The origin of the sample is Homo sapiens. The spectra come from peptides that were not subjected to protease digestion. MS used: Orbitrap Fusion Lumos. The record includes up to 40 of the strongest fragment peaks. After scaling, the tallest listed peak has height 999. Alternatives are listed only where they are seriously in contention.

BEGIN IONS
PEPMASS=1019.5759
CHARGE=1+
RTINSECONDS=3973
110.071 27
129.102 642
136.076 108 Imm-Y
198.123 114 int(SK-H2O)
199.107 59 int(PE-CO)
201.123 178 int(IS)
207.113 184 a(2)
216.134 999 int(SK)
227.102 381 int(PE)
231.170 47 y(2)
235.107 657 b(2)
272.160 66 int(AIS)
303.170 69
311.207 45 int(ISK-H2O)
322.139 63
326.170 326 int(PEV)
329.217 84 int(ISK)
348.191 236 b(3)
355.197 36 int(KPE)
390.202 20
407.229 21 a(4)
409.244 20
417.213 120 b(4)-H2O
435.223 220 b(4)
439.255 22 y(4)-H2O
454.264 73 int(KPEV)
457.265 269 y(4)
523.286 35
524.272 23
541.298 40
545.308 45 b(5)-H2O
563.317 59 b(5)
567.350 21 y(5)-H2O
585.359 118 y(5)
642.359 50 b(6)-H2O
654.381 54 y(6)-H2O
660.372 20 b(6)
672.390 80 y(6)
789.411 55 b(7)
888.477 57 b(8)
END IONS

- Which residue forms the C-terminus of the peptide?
  L/I, that is, leucine or isoleucine.

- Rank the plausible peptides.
  YAISKPEVL
Est. probability: 0.99

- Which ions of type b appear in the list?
  b2, b3, b4, b5, b6, b7 and b8.

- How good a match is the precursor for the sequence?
  The calculated m/z is 1019.5772, so the error is -1.2 ppm.